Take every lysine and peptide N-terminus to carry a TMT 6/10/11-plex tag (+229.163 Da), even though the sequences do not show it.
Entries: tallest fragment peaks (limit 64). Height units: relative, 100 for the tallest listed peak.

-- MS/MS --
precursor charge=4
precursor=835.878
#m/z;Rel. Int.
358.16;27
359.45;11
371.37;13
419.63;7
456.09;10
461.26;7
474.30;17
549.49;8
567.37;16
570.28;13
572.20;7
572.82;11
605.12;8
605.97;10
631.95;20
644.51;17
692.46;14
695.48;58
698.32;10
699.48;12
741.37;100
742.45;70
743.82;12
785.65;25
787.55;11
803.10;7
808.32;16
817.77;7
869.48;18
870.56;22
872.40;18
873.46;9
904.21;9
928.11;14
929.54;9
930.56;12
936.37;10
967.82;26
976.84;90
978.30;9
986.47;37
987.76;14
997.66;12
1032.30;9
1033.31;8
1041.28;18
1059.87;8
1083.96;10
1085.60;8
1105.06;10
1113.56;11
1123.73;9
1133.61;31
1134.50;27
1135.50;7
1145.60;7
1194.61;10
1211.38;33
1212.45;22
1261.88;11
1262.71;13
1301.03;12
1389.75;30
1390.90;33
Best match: QPDQSSGGFQQPDQNS(+79.97)GEFQQPGLNQGR
Estimated confidence: 99%
Not ruled out: none close
Modifications: phosphorylation on S16 | Calculated monoisotopic mass: 3339.4745 Da | Explained intensity: 51% | Cleavages seen: 16 of 27 | Species: Drosophila melanogaster | Observed mass: 3339.483 Da
Fragment ions: 741.37 [y7] | 976.84 [y17(2+)] | 695.48 [b11(2+)] | 986.47 [b8] | 1133.61 [b9] | 1389.75 [b11] | 1134.50 [b9 iso1] | 358.16 [b1] | 870.56 [y15(2+)] | 872.40 [b6] | 869.48 [y8] | 644.51 [y6] | 474.30 [y4] | 928.11 [y16(2+)] | 371.37 [y7(2+)] | 570.28 [b3] | 997.66 [y9] | 1301.03 [b21(2+)] | 572.82 [y10(2+)] | 698.32 [b4] | 1123.73 [b19-H3PO4(2+)] | 873.46 [b6 iso1] | 929.54 [b7]

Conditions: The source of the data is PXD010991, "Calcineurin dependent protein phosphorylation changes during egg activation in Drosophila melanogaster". The sample was prepared from Drosophila melanogaster. Recorded for this sample: material: mature oocytes and activated unfertilized eggs (mixed in TMT set); extract: global proteome (high-pH reversed-phase fractions combined); mixed conditions: control and calcineurin-perturbed germline, oocyte and activated egg. The proteins were cleaved with trypsin. MS instrument: Orbitrap Fusion. Expect fragment mass errors of up to 0.5 m/z.